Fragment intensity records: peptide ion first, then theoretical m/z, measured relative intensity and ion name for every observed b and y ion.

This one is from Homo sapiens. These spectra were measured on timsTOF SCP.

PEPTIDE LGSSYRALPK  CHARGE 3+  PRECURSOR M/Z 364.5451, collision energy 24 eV
[
834.4832 <80.0%> y7
747.4512 <52.0%> y6
735.3784 <90.0%> b7
584.3879 <49.0%> y5
489.7720 <100.0%> y9++
473.2613 <90.0%> b9++
461.2613 <64.0%> y8++
417.7452 <90.0%> y7++
357.2496 <58.0%> y3
244.1656 <69.0%> y2
]

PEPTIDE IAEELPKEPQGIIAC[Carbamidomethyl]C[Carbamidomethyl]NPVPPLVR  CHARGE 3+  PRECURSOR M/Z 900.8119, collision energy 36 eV
[
1305.7048 <12.2%> b12
1211.6024 <33.6%> y10
1192.6208 <27.1%> b11
1073.0690 <21.0%> y19++
1060.5294 <24.8%> b19++
1051.5717 <12.2%> y9
1010.9952 <27.1%> b18++
962.4688 <34.1%> b17++
910.4880 <18.7%> b8
891.5411 <17.3%> y8
777.4981 <24.3%> y7
745.4167 <20.6%> b14++
709.8981 <38.8%> b13++
698.3654 <27.6%> y12++
680.4454 <25.7%> y6
653.3561 <54.2%> b12++
653.3505 <29.0%> b6
641.8234 <85.5%> y11++
606.3048 <26.2%> y10++
596.8140 <36.5%> b11++
581.3770 <100.0%> y5
568.3033 <12.2%> b10++
556.2977 <40.2%> b5
526.2895 <36.0%> y9++
484.3242 <16.8%> y4
443.2137 <26.2%> b4
387.2714 <4.2%> y3
340.7263 <67.3%> y6++
314.1711 <33.6%> b3
291.1921 <26.2%> y5++
274.1874 <38.3%> y2
]

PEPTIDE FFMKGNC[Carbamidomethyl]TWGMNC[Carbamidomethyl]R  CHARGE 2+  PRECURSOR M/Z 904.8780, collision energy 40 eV
[
1255.4766 <58.1%> y10
1198.4551 <34.4%> y9
986.4222 <54.8%> b8
924.3815 <12.9%> y7
823.3338 <61.3%> y6
725.3439 <28.0%> b6
637.2545 <91.4%> y5
611.3010 <89.3%> b5
580.2330 <77.4%> y4
554.2795 <26.9%> b4
449.1925 <100.0%> y3
426.1846 <63.4%> b3
295.1441 <98.9%> b2
]

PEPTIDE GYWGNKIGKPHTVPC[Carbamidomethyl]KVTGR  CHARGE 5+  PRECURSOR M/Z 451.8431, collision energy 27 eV
[
1017.5510 <5.6%> y9
916.5033 <6.1%> y8
817.4349 <12.2%> y7
720.3821 <48.3%> y6
719.8831 <36.1%> b13++
718.8932 <49.4%> y13++
690.3824 <35.0%> y12++
626.3350 <26.7%> y11++
619.8251 <28.3%> b11++
577.8086 <30.6%> y10++
560.3515 <48.9%> y5
509.2791 <12.2%> y9++
432.2565 <100.0%> y4
409.2211 <51.1%> y7++
333.1881 <15.6%> y3
]

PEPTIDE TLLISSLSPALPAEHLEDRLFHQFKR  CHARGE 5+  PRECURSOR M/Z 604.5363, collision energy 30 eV
[
1102.5898 <67.1%> y18++
1022.5573 <24.4%> b19++
962.0028 <86.6%> y15++
862.4683 <76.8%> y6
815.4873 <57.3%> b8
813.4366 <93.9%> y12++
728.4553 <11.0%> b7
715.3998 <65.9%> y5
623.8438 <82.9%> y9++
615.3712 <13.4%> b6
578.3409 <100.0%> y4
566.3303 <73.2%> y8++
488.2798 <67.1%> y7++
450.2823 <75.6%> y3
441.3072 <85.4%> b4
328.2231 <91.5%> b3
215.1390 <46.3%> b2
]

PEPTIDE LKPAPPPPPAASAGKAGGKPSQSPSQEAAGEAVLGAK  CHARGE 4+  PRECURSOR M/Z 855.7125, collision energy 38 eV
[
1327.6852 <12.9%> y14
1311.6777 <71.4%> y29++
1192.1143 <28.6%> y26++
886.4993 <97.1%> y10
815.4622 <32.9%> y9
744.4250 <58.6%> y8
598.3453 <77.1%> b13++
558.3610 <31.4%> y6
487.3239 <91.4%> y5
410.2762 <12.9%> b4
275.1714 <82.9%> y3
242.1863 <100.0%> b2
]

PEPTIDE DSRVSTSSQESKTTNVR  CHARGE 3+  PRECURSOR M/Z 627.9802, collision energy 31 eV
[
934.4952 <41.0%> y8
820.3795 <31.0%> b8
805.4526 <63.0%> y7
762.3867 <100.0%> y14++
747.8552 <40.0%> b14++
733.3475 <65.0%> b7
718.4206 <24.0%> y6
646.3155 <41.0%> b6
590.3256 <91.0%> y5
582.7600 <76.0%> b11++
575.2966 <72.0%> y10++
539.2440 <58.0%> b10++
531.7805 <97.0%> y9++
489.2780 <62.0%> y4
458.2358 <85.0%> b4
403.2299 <85.0%> y7++
388.2303 <71.0%> y3
367.1774 <75.0%> b7++
359.7140 <49.0%> y6++
359.1674 <70.0%> b3
274.1874 <55.0%> y2
]

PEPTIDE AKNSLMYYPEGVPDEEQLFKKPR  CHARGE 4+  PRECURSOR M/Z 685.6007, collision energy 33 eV
[
1174.6578 <9.9%> y9
971.4655 <18.9%> b8
912.4114 <48.7%> b16++
884.9650 <35.1%> y15++
836.4387 <58.5%> y14++
771.9174 <53.2%> y13++
693.8724 <69.4%> y11++
675.4301 <51.4%> y5
645.3389 <57.7%> b6
534.7628 <51.4%> b9++
528.3616 <36.0%> y4
401.2143 <34.2%> b4
400.2667 <45.0%> y3
394.7607 <100.0%> y6++
]

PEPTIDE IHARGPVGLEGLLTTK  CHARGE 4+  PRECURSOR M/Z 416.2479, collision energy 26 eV
[
788.4526 <22.4%> b8
632.3978 <22.4%> y6
575.3763 <21.4%> y5
564.3372 <38.8%> y11++
478.2885 <40.8%> b4
462.2922 <27.5%> y4
394.7299 <60.2%> b8++
366.2192 <87.7%> b7++
349.2082 <100.0%> y3
316.6850 <65.3%> b6++
268.1586 <22.4%> b5++
248.1605 <56.1%> y2
]

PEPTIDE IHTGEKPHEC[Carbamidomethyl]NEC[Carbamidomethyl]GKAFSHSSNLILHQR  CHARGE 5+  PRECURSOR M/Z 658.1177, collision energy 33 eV
[
1067.5956 <10.2%> y9
980.5636 <22.9%> y8
893.5316 <21.2%> y7
796.8326 <54.2%> b13++
779.4886 <61.0%> y6
755.3997 <8.5%> y13++
719.8811 <78.0%> y12++
666.4045 <53.4%> y5
666.3569 <31.3%> b6
652.2960 <50.8%> b11++
646.3469 <16.9%> y11++
602.8309 <59.3%> y10++
553.3205 <49.1%> y4
534.3015 <94.9%> y9++
490.7854 <62.7%> y8++
440.2365 <36.5%> y3
382.2085 <100.0%> b7++
352.1979 <83.1%> b3
303.1775 <43.2%> y2
277.1639 <73.7%> y4++
251.1503 <42.4%> b2
]

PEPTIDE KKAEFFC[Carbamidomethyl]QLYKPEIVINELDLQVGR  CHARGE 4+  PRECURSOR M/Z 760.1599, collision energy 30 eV
[
1043.5480 <31.3%> y9
941.5002 <17.7%> b15++
891.9660 <38.1%> b14++
800.4625 <44.9%> y7
751.4138 <39.5%> b6
687.3784 <100.0%> y6
628.3539 <58.5%> y11++
578.8196 <37.4%> y10++
576.7972 <52.4%> b9++
572.3515 <50.3%> y5
459.2674 <38.8%> y4
331.2088 <24.5%> y3
232.1404 <29.2%> y2
]

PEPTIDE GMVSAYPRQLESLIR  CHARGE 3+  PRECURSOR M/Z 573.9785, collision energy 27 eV
[
858.5043 <27.7%> y7
766.4332 <65.3%> y13++
730.4457 <8.9%> y6
716.8990 <78.2%> y12++
716.8663 <43.6%> b13++
673.3830 <100.0%> y11++
637.8644 <46.5%> y10++
556.3328 <83.2%> y9++
488.3191 <50.5%> y4
375.1697 <43.6%> b4
]

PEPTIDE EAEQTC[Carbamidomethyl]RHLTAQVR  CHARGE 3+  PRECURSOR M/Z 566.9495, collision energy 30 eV
[
824.4737 <20.0%> y7
785.3994 <23.5%> y13++
749.8808 <30.9%> y12++
713.3306 <27.8%> b12++
687.4148 <4.8%> y6
685.3595 <25.7%> y11++
621.3302 <41.3%> y10++
574.3307 <100.0%> y5
570.8064 <41.7%> y9++
506.7169 <27.4%> b8++
473.2831 <28.7%> y4
412.7405 <31.7%> y7++
330.1296 <36.5%> b3
]

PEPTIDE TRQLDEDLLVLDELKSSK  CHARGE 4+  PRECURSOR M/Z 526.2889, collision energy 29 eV
[
919.5095 <72.6%> y8
858.3952 <90.3%> b7
743.3682 <35.5%> b6
614.3256 <62.9%> b5
499.2987 <22.6%> b4
386.2146 <93.6%> b3
258.1561 <100.0%> b2
]